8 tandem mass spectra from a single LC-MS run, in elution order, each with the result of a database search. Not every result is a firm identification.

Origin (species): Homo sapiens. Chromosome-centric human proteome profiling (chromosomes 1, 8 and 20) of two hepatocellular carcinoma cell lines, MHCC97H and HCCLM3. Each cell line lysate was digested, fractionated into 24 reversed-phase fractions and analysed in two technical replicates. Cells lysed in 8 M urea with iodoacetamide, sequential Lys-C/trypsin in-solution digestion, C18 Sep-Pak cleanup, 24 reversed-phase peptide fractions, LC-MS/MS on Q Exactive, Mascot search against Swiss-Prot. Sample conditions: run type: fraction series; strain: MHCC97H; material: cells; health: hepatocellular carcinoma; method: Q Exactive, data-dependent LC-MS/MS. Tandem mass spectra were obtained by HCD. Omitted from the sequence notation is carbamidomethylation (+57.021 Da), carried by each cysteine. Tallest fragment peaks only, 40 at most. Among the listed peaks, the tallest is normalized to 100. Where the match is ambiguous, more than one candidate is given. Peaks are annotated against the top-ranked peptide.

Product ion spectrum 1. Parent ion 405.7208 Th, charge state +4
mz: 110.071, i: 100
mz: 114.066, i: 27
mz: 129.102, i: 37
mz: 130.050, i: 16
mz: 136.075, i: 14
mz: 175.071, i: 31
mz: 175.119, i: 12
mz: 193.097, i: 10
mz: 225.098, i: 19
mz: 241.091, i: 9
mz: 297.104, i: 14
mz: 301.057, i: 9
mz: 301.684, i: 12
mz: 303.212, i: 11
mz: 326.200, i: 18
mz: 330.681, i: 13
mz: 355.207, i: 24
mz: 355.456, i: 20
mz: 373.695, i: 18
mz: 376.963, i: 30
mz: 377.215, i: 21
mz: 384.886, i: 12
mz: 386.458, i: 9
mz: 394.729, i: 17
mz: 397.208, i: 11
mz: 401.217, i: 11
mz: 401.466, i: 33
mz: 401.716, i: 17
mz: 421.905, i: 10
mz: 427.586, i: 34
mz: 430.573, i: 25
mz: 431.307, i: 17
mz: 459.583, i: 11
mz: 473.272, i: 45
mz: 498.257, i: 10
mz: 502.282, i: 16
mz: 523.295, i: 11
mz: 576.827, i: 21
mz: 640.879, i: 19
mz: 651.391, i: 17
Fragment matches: y2 +RK 303.212, y3 +K 431.307, y5 +GY 651.391, y5^2+ 326.200, y6^2+ +H 394.729, y10^2+ 640.879, y10^3+ 427.586, y11^3+ +H 473.272, y11^4+ 355.207, y12^3+ +S 502.282, y12^4+ 376.963, y1-H2O 129.102, a2 175.071, prec-H2O^4+ 401.217, prec-NH3^4+ 401.466, int SH 225.098, immonium H 110.071, immonium Y 136.075, y11^4+ iso1 355.456, y12^4+ iso1 377.215, prec-NH3^4+ iso1 401.716
Proposed peptide: DSHAKRHHGYKRK
Conf.: very strong
Elemental formula: C69H110N28O18
Measured neutral mass: 1618.854 Da
Order not fixed by the main ion series: A4-H7, G9-Y10, R12-K13

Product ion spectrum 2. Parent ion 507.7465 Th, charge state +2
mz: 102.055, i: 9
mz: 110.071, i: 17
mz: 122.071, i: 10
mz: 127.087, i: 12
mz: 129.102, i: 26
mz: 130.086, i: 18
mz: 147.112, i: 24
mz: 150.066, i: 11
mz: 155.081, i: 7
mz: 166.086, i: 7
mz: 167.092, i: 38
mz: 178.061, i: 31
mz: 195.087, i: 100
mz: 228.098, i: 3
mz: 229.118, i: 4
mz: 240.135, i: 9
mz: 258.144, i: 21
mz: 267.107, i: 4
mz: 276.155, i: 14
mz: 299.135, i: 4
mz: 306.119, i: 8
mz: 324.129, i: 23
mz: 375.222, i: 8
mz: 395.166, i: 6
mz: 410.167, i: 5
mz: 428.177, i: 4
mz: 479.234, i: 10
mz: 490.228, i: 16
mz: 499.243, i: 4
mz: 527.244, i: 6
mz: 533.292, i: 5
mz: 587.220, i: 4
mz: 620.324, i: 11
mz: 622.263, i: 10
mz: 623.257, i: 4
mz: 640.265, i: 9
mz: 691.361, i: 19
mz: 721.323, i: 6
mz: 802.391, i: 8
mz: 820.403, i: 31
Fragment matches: y1 +K 147.112, y2 +E 276.155, y3 +V 375.222, y5 +GT 533.292, y6 +S 620.324, y7 +A 691.361, y8 +E 820.403, y9^2+ +H 479.234, b2 +GH 195.087, b3 +E 324.129, b4 +A 395.166, b7 +SGT 640.265, y1-H2O 129.102, y1-NH3 130.086, y2-H2O 258.144, y8-H2O 802.391, b3-H2O 306.119, b7-H2O 622.263, b8-H2O 721.323, a2 167.092, int VE 229.118, int HE 267.107, immonium E 102.055, immonium H 110.071
Proposed peptide: GHEASGTVEK
Conf.: very strong
Elemental formula: C41H67N13O17
Measured neutral mass: 1013.478 Da
Order not fixed by the main ion series: G6-T7

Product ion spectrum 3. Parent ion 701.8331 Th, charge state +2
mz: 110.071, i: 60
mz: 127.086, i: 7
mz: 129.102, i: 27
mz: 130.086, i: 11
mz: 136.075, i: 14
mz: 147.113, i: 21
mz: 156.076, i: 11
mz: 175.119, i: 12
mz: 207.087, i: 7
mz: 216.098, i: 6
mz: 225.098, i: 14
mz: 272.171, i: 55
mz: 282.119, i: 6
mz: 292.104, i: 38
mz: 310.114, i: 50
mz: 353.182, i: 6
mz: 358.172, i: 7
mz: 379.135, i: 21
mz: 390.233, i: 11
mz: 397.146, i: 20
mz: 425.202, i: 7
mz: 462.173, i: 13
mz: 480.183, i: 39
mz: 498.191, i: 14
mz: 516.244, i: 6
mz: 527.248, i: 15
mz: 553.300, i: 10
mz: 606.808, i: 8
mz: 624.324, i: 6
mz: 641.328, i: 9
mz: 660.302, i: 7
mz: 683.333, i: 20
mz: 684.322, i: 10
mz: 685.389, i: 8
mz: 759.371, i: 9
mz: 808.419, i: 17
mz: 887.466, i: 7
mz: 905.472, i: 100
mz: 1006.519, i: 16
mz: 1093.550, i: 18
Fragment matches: y1 +K 147.113, y4 +GSV 390.233, y5 +Y 553.300, y8 +PSA 808.419, y9 +P 905.472, y10 +T 1006.519, y11 +S 1093.550, b3 +GDH 310.114, b4 +S 397.146, b5 +T 498.191, y1-H2O 129.102, y1-NH3 130.086, y9-H2O 887.466, y12-H2O^2+ 606.808, b3-H2O 292.104, b4-H2O 379.135, b5-H2O 480.183, a3 282.119, int HS-H2O 207.087, int HS 225.098, int PPSA 353.182, int PPSAY 516.244, immonium H 110.071, immonium Y 136.075
Proposed peptide: GDHSTPPSAYGSVK
Conf.: very strong
Elemental formula: C60H91N17O22
Measured neutral mass: 1401.652 Da
Order not fixed by the main ion series: G1-H3, P7-A9, G11-V13

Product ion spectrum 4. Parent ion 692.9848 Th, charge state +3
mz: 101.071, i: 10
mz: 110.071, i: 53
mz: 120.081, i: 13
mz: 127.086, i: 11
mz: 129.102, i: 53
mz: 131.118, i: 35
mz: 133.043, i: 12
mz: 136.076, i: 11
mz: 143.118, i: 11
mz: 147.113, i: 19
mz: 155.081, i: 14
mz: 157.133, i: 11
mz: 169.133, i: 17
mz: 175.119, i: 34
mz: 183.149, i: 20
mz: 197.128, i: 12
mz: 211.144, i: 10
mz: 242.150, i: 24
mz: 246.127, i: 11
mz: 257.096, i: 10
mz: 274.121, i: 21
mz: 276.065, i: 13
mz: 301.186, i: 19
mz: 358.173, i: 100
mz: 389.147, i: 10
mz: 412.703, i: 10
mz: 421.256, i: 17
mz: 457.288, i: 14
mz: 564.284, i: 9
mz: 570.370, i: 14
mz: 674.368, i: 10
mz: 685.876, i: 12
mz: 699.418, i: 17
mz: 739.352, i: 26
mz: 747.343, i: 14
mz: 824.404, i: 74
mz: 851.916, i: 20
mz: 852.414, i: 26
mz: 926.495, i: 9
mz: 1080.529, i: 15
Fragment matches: y1 +R 175.119, y4 +FNQ 564.284, y6 +PY 824.404, y6^2+ 412.703, int VEC 389.147, immonium Q 101.071, immonium H 110.071, immonium F 120.081, immonium C(cam) 133.043, immonium Y 136.076
Proposed peptide: KPVCN[Deamidated]QVECHPYFNQR
Conf.: very weak
Competing matches: KPVCNQ[Deamidated]VECHPYFNQR, very weak
Localization is not certain.
Measured neutral mass: 2075.933 Da

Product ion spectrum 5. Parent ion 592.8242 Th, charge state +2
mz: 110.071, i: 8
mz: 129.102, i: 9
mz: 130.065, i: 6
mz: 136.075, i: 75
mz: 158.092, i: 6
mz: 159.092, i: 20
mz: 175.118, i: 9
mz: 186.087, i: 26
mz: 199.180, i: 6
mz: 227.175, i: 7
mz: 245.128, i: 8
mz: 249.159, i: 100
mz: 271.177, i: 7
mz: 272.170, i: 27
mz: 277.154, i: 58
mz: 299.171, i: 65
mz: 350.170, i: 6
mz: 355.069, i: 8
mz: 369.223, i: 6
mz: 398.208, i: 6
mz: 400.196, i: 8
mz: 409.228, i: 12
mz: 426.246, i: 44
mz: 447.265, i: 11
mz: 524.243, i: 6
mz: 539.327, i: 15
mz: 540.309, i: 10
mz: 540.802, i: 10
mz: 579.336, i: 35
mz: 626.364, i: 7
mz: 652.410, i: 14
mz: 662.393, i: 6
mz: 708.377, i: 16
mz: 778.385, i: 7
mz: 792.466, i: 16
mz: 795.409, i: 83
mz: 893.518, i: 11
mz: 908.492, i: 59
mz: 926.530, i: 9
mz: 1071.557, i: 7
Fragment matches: y1 +R 175.118, y2 +P 272.170, y3 +H 409.228, y5 +GL 579.336, y6 +E 708.377, y7 +S 795.409, y7^2+ 398.208, y8 +I 908.492, y9 +Y 1071.557, b2 +LY 277.154, y1-NH3 158.092, y7-NH3 778.385, a2 249.159, immonium H 110.071, immonium Y 136.075
Proposed peptide: LYISEGLHPR
Conf.: very strong
Elemental formula: C54H85N15O15
Measured neutral mass: 1183.634 Da
Order not fixed by the main ion series: G6-L7

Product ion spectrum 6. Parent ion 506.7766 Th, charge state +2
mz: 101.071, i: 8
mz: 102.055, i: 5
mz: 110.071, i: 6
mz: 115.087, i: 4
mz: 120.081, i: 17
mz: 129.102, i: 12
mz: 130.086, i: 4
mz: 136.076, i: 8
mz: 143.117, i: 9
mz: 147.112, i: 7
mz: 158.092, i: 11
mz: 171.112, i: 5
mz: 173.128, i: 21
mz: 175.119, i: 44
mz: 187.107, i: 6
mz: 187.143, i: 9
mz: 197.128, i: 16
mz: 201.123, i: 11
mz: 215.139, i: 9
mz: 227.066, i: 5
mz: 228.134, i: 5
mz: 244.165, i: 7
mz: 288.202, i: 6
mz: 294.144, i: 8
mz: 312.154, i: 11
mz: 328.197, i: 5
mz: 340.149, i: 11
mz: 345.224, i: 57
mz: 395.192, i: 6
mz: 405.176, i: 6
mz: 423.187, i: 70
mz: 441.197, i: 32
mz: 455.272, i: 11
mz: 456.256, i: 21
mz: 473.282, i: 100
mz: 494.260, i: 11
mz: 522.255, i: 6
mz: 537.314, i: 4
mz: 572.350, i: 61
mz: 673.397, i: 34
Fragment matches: y1 +R 175.119, y2 +I 288.202, y3 +G 345.224, y4 +Q 473.282, y5 +V 572.350, y6 +T 673.397, b2 +[Gln->pyro-Glu]-QD 227.066, b3 +L 340.149, b4 +T 441.197, y1-NH3 158.092, y3-NH3 328.197, y4-H2O 455.272, y4-NH3 456.256, b4-H2O 423.187, b5-H2O 522.255, a3 312.154, int GI-CO 143.117, int GI 171.112, int TV-CO 173.128, int LT-CO 187.143, int LT-H2O 197.128, int TV 201.123, int LT 215.139, int VQ 228.134, immonium Q 101.071
Proposed peptide: [Gln->pyro-Glu]-QDLTVQGIR
Conf.: very strong
Elemental formula: C43H73N13O15
Measured neutral mass: 1011.539 Da
Order not fixed by the main ion series: Q1-D2

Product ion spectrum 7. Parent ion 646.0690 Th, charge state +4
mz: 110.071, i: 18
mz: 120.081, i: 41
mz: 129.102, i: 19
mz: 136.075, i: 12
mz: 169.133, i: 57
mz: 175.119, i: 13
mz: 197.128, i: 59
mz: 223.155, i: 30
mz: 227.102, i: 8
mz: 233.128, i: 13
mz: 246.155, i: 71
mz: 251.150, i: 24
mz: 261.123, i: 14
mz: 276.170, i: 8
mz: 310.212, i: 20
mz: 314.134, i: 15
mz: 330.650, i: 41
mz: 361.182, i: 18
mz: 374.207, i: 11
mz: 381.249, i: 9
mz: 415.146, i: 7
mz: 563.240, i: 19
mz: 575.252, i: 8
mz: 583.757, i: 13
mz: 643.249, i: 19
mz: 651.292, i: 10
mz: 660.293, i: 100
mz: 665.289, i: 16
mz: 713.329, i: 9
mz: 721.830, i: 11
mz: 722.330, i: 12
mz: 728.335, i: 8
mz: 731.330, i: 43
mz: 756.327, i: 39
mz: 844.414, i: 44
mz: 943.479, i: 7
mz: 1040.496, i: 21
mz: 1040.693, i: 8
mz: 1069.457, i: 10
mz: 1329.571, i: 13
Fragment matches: y1 +R 175.119, y2 +A 246.155, y3 +D 361.182, y5 +SD 563.240, y6 +P 660.293, y6^2+ 330.650, y7 +A 731.330, y8 +I 844.414, y9 +V 943.479, b5 643.249, b6 +I 756.327, b9 +PES 1069.457, b10^2+ +P 583.757, b11 +Y 1329.571, b11^2+ 665.289, b12^2+ +L 721.830, a6 728.335, int VP-CO 169.133, int VP 197.128, int HI-CO 223.155, int PE 227.102, int PY-CO 233.128, int HI 251.150, int PY 261.123, int LVP 310.212, int PES 314.134, int PYL 374.207, int PVIA 381.249, int PSDD 415.146, immonium H 110.071, immonium F 120.081, immonium Y 136.075, b12^2+ iso1 722.330
Proposed peptide: FNDEHIPESPYLVPVIAPSDDAR
Conf.: very strong
Elemental formula: C116H173N29O38
Measured neutral mass: 2580.247 Da
Order not fixed by the main ion series: F1-H5, P7-S9, V13-P14, S19-D20

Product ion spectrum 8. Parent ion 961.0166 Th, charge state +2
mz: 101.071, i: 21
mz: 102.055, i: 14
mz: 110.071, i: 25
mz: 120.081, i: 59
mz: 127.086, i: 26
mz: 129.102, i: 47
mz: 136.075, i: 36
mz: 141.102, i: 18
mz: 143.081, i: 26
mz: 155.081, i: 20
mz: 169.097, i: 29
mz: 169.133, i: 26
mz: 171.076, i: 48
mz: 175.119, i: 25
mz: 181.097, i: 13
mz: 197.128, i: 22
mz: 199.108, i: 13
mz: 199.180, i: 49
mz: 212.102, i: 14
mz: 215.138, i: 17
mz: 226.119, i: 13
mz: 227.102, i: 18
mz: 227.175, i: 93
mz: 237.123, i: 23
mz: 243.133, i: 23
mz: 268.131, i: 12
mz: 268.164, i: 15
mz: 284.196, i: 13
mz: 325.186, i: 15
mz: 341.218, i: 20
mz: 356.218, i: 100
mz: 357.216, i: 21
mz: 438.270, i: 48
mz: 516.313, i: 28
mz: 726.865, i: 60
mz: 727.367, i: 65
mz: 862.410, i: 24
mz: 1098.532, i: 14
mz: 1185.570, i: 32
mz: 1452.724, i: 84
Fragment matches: y1 +R 175.119, y4 +LLD 516.313, y7 +CAD 862.410, y9 +HV 1098.532, y10 +S 1185.570, y13 +PAV 1452.724, y13^2+ 726.865, b2 +LL 227.175, b3 +E 356.218, a2 199.180, int PA-CO 141.102, int PA 169.097, int LE-CO 215.138, int LE 243.133, int PAV 268.164, immonium E 102.055, immonium H 110.071, y13^2+ iso1 727.367
Proposed peptide: LLEIPAVSHVCADLLDR
Conf.: very strong
Elemental formula: C84H141N23O26S
Measured neutral mass: 1920.019 Da
Order not fixed by the main ion series: P5-V7, H9-V10, C11-D13, L14-D16